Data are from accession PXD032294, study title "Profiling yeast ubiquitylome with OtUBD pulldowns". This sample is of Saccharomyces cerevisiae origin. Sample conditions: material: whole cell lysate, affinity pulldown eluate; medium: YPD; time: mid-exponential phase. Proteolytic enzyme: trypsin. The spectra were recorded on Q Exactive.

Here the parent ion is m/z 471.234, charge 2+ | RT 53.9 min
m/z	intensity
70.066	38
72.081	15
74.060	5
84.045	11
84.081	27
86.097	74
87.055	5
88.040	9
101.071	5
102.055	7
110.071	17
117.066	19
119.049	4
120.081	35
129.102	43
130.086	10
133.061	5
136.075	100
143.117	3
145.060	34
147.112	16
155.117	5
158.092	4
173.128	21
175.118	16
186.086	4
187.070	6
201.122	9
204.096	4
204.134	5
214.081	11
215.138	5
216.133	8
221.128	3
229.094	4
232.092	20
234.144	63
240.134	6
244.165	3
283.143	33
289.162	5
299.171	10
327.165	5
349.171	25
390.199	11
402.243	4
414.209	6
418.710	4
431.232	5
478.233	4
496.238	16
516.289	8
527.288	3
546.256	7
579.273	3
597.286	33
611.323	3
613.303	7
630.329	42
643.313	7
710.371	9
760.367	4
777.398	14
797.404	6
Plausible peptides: {"SGSLTFN(deam)SK": "99%"}
Mods: deamidation on N7
Molecular formula: C40H64N10O16
Monoisotopic mass: 940.4502 Da
Explained intensity: 54%
Bonds covered: 7 of 8
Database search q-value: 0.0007
From protein: Fatty acid synthase subunit alpha (FAS2, P19097)
Residues: 1728-1736
Neutral mass: 940.453 Da
Order taken from the database: S1-G2
Peak labels:
ion	m/z
imm. T	74.060
imm. K-NH3	84.081
imm. L/I	86.097
a2	117.066
imm. F	120.081
y1-H2O	129.102
y1-NH3	130.086
b2	145.060
y1	147.112
int SL-CO	173.128
int SL	201.122
a3	204.096
b3-H2O	214.081
int LT	215.138
y2-H2O	216.133
b3	232.092
y2	234.144
b4-H2O	327.165
y3	349.171
y7-H2O²⁺	390.199
y8-H2O²⁺	418.710
y4-H2O	478.233
y4	496.238
y5-H2O	579.273
y5	597.286
y6	710.371
y7	797.404